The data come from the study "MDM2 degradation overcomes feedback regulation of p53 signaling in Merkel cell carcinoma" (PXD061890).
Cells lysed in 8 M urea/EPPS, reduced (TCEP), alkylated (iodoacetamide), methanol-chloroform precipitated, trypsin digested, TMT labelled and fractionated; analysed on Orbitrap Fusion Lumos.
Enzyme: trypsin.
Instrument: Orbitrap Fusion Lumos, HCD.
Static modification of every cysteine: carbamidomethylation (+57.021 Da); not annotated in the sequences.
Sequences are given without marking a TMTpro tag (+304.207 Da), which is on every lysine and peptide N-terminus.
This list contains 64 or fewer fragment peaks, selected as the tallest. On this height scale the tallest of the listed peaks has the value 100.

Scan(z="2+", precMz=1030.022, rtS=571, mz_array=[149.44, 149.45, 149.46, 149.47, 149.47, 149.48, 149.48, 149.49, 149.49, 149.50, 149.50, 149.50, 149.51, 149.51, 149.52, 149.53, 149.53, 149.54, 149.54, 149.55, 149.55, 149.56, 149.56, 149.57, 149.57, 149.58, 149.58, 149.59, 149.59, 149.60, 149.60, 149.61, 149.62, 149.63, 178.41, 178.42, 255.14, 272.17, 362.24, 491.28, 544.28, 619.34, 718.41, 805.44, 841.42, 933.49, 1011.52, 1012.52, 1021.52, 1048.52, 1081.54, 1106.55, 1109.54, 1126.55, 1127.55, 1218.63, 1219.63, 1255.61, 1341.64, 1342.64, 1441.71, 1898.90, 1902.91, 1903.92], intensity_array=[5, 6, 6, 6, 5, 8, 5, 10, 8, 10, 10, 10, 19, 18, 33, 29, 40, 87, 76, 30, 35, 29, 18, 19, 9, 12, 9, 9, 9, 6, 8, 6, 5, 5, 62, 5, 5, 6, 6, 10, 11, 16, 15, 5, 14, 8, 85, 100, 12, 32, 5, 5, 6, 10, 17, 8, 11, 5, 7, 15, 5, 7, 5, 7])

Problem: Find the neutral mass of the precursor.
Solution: Taking the proton mass 1.00728 off the m/z and then multiplying by 2 gives 2058.029 Da.

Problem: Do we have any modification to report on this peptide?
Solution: Yes; deamidation on N7.

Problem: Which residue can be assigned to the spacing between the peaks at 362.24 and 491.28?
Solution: The peaks are 129.04 apart, matching glutamate (E) with residue mass 129.04.

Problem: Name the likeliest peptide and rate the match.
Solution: GEQVSQN(+0.98)GLPAEQGSPR
How sure: very high, 99%

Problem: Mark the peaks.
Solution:
| m/z | ion |
|---|---|
| 272.17 | y2 |
| 544.28 | y5 |
| 841.42 | y8 |
| 1011.52 | y10 |
| 1126.55 | y11 |
| 1341.64 | y13 |
| 362.24 | b1 |
| 491.28 | b2 |
| 619.34 | b3 |
| 718.41 | b4 |
| 805.44 | b5 |
| 933.49 | b6 |
| 1048.52 | b7 |
| 1218.63 | b9 |
| 255.14 | y2-NH3 |
| 1021.52 | precursor-NH3²⁺ |
| 1012.52 | y10 iso1 |
| 1219.63 | b9 iso1 |

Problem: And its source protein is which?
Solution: Spectrin beta chain, non-erythrocytic 1 (SPTBN1, Q01082), residues 2124 to 2140.

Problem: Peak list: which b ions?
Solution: b1, b2, b3, b4, b5, b6, b7 and b9.

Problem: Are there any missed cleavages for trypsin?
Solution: No, none.